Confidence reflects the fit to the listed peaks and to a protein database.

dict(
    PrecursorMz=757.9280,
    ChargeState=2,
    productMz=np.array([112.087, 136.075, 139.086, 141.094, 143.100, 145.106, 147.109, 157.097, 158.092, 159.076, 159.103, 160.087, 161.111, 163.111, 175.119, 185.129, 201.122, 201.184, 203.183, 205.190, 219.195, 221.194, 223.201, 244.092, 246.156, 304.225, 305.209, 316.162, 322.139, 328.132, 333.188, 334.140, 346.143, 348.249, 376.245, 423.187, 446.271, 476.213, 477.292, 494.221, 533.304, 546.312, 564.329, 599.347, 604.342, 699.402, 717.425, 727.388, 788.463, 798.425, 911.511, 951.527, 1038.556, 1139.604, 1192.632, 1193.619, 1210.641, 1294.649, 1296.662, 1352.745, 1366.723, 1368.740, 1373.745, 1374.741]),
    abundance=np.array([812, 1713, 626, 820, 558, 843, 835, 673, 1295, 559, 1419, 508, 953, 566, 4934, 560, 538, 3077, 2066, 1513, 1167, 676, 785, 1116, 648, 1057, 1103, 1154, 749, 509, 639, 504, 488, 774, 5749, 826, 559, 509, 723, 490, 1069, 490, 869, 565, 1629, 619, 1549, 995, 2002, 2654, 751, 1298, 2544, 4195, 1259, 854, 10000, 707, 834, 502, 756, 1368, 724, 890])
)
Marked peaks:
* 175.12 = y1
* 246.16 = y2
* 333.19 = y3
* 446.27 = y4
* 533.30 = y5
* 604.34 = y6
* 717.43 = y7
* 788.46 = y8
* 951.53 = y9
* 1038.56 = y10
* 1139.60 = y11
* 376.25 = b1
* 477.29 = b2
* 564.33 = b3
* 727.39 = b4
* 798.43 = b5
* 911.51 = b6
* 158.09 = y1-NH3
* 316.16 = y3-NH3
* 546.31 = b3-H2O
* 699.40 = a4
* 159.08 = internal-AS
* 185.13 = internal-AL
* 201.12 = internal-SL
* 322.14 = internal-SYA
* 423.19 = internal-TSYA
* 112.09 = imm. R-NH3
* 136.08 = imm. Y
Best hit: [+304.2054]-ATSYALASLSAR
Certainty: very high, 99%
Competing matches: none
PTMs: an iTRAQ 8-plex tag on the N-terminus; Theoretical neutral mass: 1513.8407 Da; Error: +0.5 ppm; Intensity explained: 50%; Bond coverage: 11 of 11; From protein: Tr-type G domain-containing protein (PTTT1_LOCUS16982, A0A8J9S732); Position in protein: 536-547

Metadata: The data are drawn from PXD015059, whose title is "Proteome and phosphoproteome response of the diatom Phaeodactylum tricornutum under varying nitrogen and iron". Organism: Phaeodactylum tricornutum. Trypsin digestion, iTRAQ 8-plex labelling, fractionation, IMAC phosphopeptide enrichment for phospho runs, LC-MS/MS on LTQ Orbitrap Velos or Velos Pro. Sample details: material: cells. Digestion of the proteins employed trypsin. Tandem mass spectra were obtained on LTQ Orbitrap Velos.